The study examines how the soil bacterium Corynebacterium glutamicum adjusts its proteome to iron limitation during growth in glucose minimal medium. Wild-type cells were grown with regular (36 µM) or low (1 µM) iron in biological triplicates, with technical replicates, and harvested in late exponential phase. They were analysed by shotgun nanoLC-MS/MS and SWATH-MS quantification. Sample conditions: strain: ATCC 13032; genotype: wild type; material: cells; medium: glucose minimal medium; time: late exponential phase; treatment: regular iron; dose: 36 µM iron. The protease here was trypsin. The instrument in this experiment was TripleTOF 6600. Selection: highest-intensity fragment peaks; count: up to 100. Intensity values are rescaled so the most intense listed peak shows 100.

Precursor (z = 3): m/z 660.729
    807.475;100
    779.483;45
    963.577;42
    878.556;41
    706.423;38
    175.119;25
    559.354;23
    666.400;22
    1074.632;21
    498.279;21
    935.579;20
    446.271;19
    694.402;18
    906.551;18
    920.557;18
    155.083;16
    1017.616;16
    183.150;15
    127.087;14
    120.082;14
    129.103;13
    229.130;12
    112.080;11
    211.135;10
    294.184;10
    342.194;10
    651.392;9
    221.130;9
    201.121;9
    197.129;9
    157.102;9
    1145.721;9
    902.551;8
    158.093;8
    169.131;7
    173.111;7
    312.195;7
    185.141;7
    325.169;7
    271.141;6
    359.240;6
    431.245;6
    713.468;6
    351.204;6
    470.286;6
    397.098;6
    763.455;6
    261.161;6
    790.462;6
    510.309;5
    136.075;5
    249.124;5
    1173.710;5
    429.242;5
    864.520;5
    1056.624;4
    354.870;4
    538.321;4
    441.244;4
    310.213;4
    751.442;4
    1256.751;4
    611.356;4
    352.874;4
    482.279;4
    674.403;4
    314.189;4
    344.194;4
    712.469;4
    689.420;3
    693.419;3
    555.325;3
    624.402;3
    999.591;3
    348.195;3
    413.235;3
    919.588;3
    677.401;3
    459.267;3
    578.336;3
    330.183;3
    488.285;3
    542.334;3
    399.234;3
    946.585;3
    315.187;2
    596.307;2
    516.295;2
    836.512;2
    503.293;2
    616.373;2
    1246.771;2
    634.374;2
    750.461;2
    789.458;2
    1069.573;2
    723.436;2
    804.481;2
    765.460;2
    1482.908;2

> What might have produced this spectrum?
1. GVNARPVLVGPLTFLSLAR, 0.99

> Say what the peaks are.
120.082 -> imm F | 127.087 -> int(GP-CO) | 129.103 -> a2 | 155.083 -> int(GP) | 158.093 -> y1-NH3 | 175.119 -> y1 | 197.129 -> int(PV) | 221.130 -> int(TF-CO) | 229.130 -> y2-NH3 | 249.124 -> int(TF) | 261.161 -> int(FL) | 271.141 -> b3 | 310.213 -> int(PVL) | 359.240 -> y3 | 429.242 -> y4-NH3 | 446.271 -> y4 | 470.286 -> a5 | 498.279 -> b5 | 542.334 -> y5-NH3 | 559.354 -> y5 | 666.400 -> a7 | 693.419 -> y13^2 | 694.402 -> b7 | 706.423 -> y6 | 779.483 -> a8 | 789.458 -> b8-H2O | 790.462 -> b8-NH3 | 807.475 -> b8 | 878.556 -> a9 | 902.551 -> y8-H2O | 906.551 -> b9 | 920.557 -> y8 | 935.579 -> a10 | 963.577 -> b10 | 999.591 -> y9-H2O | 1017.616 -> y9 | 1056.624 -> y10-H2O | 1074.632 -> y10 | 1145.721 -> a12 | 1173.710 -> b12 | 1256.751 -> b13-H2O | 1482.908 -> y14